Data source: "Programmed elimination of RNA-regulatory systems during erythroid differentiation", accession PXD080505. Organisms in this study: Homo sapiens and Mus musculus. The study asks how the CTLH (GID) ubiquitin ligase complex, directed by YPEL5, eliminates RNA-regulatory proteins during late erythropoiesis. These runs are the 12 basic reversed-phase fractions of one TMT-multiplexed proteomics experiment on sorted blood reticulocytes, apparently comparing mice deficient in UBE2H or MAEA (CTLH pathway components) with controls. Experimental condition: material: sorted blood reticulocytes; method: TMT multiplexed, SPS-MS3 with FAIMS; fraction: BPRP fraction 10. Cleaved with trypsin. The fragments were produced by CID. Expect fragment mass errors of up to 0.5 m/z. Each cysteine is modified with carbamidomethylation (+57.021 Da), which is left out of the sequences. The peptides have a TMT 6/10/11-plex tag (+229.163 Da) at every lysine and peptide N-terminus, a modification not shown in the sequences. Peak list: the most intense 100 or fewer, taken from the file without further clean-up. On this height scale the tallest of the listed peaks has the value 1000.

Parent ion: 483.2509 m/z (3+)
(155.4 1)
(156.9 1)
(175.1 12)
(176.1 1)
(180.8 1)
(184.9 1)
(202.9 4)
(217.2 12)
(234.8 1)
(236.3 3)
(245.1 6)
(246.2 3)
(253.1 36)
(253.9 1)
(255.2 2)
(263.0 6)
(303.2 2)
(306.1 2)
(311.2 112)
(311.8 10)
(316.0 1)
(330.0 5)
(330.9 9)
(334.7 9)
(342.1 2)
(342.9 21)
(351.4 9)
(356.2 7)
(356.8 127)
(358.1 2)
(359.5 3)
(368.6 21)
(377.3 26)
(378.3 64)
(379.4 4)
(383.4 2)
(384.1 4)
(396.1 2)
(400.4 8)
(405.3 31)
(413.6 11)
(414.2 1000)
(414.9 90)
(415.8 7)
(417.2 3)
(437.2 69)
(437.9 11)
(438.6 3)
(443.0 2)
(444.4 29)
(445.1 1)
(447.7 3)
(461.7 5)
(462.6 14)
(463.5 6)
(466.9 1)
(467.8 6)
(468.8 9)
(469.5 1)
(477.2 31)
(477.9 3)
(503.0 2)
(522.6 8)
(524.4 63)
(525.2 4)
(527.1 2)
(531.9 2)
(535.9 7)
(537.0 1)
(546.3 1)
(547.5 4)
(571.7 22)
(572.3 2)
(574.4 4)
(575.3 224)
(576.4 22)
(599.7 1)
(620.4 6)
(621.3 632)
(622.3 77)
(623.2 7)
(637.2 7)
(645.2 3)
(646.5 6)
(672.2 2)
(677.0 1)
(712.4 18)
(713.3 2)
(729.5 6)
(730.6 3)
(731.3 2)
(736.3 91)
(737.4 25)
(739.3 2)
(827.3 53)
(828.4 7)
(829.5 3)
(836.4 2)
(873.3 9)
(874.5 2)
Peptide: TIMHDPFAMR 99%
PTMs: only the fixed ones; Calculated mass: 1446.7315 Da; Explained intensity: 82%; Bonds covered: 7 of 9; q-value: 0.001; Neutral mass: 1446.731 Da; Stretches of unproven order: T1-I2, M9-R10
Identified fragments: y5 2+ = 311.2; b4 2+ = 356.8; y6 2+ = 368.6; y3 = 377.3; b5-H2O 2+ = 405.3; b5 2+ = 414.2; y7 2+ = 437.2; b2 = 444.4; y4 = 524.4; b8 2+ = 571.7; b3 = 575.3; b3 isotope = 576.4; y5 = 621.3; y5 isotope = 622.3; y6 = 736.3; y6 isotope = 737.4; b5 = 827.3; b5 isotope = 828.4